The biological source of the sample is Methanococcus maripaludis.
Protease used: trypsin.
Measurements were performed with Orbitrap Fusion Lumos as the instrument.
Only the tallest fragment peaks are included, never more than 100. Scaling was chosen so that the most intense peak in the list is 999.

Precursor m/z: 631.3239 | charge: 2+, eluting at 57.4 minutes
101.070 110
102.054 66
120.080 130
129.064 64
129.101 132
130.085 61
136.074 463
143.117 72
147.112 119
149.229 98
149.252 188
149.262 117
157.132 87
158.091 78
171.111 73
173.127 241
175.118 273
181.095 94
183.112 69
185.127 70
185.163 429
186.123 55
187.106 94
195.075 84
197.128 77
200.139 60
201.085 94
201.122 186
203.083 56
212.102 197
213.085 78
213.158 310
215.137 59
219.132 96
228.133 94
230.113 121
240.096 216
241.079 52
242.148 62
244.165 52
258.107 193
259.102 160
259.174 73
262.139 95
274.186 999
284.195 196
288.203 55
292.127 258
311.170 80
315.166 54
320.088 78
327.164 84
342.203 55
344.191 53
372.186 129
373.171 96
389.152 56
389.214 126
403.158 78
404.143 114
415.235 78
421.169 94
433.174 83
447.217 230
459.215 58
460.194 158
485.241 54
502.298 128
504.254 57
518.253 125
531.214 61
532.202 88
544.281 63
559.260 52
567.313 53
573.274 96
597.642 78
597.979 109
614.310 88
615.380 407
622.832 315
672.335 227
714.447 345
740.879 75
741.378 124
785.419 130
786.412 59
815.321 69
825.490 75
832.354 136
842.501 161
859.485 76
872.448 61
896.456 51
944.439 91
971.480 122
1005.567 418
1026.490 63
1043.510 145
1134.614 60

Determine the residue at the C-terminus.
Serine, symbol S.

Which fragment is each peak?
185.16 a2+; 213.16 b2+; 672.34 b6+; 284.20 b3+; 201.12 y2-H2O+; 1043.51 b10+; 785.42 b7+; 372.19 y4-H2O+; 101.07 immonium Q; 219.13 y2+; 373.17 y4-NH3+; 415.24 b4+; 102.05 immonium E; 1026.49 b10-NH3+; 544.28 b5+; 872.45 b8+; 459.22 y5-H2O+; 315.17 y3-H2O+

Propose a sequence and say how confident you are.
IVAMEQISGNLS (99%)

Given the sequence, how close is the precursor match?
The theoretical value, m/z 631.3265, yields a relative error of -4.1 ppm.